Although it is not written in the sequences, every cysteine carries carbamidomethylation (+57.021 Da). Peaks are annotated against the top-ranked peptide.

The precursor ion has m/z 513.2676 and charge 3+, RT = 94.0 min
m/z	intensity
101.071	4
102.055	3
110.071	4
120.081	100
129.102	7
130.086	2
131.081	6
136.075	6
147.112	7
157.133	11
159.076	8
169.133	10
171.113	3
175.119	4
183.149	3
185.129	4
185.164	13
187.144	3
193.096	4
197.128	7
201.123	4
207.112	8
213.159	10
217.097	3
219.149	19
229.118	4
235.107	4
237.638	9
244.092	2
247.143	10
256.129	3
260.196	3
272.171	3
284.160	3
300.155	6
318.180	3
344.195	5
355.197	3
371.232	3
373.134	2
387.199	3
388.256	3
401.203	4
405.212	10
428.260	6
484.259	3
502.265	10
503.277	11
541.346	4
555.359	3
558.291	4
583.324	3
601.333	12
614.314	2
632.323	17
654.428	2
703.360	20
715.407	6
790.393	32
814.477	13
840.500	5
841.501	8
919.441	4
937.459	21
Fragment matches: {"147.11": "y1 +K", "260.20": "y2 +L", "388.26": "y3 +Q", "503.28": "y4 +D", "632.32": "y5 +E", "703.36": "y6 +A", "790.39": "y7 +S", "937.46": "y8 +F", "247.14": "b2 +FV", "318.18": "b3 +A", "405.21": "b4 +S", "502.27": "b5 +P", "601.33": "b6 +V", "129.10": "y1-H2O", "130.09": "y1-NH3", "371.23": "y3-NH3", "614.31": "y5-H2O", "919.44": "y8-H2O", "558.29": "y10-H2O++", "387.20": "b4-H2O", "484.26": "b5-H2O", "583.32": "b6-H2O", "219.15": "a2", "131.08": "internal AS-CO", "159.08": "internal AS", "169.13": "internal PV-CO", "171.11": "internal VA", "197.13": "internal PV", "207.11": "internal FS-CO", "217.10": "internal FS-H2O", "235.11": "internal FS", "244.09": "internal DQ", "256.13": "internal ASP", "284.16": "internal SPV", "344.20": "internal PVF", "355.20": "internal VASP", "373.13": "internal EDQ", "101.07": "immonium Q", "102.06": "immonium E", "120.08": "immonium F"}
Match: FVASPVFSAEDQLK - secure
Modified residues: none
Precursor error: -0.9 ppm
Bonds covered: 12 of 13
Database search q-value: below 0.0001

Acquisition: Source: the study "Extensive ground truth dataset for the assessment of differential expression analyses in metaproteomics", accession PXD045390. Cleavage enzyme: trypsin. Instrument and fragmentation method: Orbitrap Exploris 480, HCD.